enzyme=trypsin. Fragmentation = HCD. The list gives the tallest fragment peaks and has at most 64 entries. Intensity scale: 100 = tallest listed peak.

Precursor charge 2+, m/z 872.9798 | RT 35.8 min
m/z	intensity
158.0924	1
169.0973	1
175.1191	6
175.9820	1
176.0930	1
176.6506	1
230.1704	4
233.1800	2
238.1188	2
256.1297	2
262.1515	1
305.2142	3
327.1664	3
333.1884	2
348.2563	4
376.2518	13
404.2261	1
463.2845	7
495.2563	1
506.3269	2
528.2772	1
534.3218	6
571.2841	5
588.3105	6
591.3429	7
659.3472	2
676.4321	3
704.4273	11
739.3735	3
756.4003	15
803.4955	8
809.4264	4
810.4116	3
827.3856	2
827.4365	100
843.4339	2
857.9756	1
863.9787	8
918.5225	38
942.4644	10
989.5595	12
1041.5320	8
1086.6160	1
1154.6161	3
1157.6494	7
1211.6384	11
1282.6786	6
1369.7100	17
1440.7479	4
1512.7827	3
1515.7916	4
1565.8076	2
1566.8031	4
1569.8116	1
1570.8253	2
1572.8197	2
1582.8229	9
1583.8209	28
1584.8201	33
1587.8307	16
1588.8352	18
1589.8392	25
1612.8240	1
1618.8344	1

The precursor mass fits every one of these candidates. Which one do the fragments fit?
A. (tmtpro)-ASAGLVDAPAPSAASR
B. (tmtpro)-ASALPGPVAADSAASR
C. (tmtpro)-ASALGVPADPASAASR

Candidate A. The b and y ions that match come to 24 for A, 11 for B and 17 for C.

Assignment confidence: 99%
What each peak is:
  158.0924 y1-NH3
  169.0973 int. AP
  175.1191 y1
  238.1188 int. APS-H2O
  256.1297 int. APS
  262.1515 y2
  305.2142 whole tag
  327.1664 int. APSA
  333.1884 y3
  348.2563 a1
  376.2518 b1
  404.2261 y4
  463.2845 b2
  495.2563 int. PAPSAA
  506.3269 a3
  534.3218 b3
  571.2841 y6-NH3
  588.3105 y6
  591.3429 b4
  659.3472 y7
  676.4321 a5
  704.4273 b5
  739.3735 y8-NH3
  756.4003 y8
  803.4955 b6
  809.4264 y9-H2O
  810.4116 y9-NH3
  827.4365 y9
  863.9787 precursor-H2O²⁺
  918.5225 b7
  942.4644 y10
  989.5595 b8
  1041.5320 y11
  1086.6160 b9
  1154.6161 y12
  1157.6494 b10
  1211.6384 y13
  1282.6786 y14
  1369.7100 y15